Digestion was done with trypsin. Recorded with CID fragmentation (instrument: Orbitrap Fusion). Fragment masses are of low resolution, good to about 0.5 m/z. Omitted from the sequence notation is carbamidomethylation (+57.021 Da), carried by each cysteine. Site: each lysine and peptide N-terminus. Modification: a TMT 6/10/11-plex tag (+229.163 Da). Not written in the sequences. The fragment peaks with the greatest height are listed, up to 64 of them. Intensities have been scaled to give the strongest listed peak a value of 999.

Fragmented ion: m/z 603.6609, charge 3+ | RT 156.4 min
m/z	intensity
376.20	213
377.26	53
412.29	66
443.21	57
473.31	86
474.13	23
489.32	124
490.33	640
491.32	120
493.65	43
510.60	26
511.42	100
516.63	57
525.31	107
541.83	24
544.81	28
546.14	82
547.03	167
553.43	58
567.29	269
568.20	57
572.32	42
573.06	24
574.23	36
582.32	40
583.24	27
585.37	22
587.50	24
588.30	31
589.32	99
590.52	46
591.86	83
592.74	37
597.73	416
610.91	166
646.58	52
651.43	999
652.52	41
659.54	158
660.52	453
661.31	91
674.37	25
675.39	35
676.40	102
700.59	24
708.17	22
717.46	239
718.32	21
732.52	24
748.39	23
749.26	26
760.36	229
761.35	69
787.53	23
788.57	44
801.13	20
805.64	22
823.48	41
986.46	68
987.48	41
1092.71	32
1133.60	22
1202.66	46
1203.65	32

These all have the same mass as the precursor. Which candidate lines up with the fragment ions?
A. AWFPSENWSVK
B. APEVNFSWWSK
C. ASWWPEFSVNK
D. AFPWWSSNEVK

Answer: C

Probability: 99%
Identified fragments:
y1 376.20
y1 M+1 377.26
y5^2 412.29
y2-NH3 473.31
y2-NH3 M+1 474.13
y2 490.33
y2 M+1 491.32
y7^2 525.31
b7^2 567.29
y3-NH3 572.32
b3 574.23
y3 589.32
p-H2O^3 597.73
b8^2 610.91
b9-H2O^2 651.43
b9^2 660.52
y4 676.40
b10^2 717.46
b4 760.36
b4 M+1 761.35
y5 823.48
b6 986.46
b6 M+1 987.48
b7 1133.60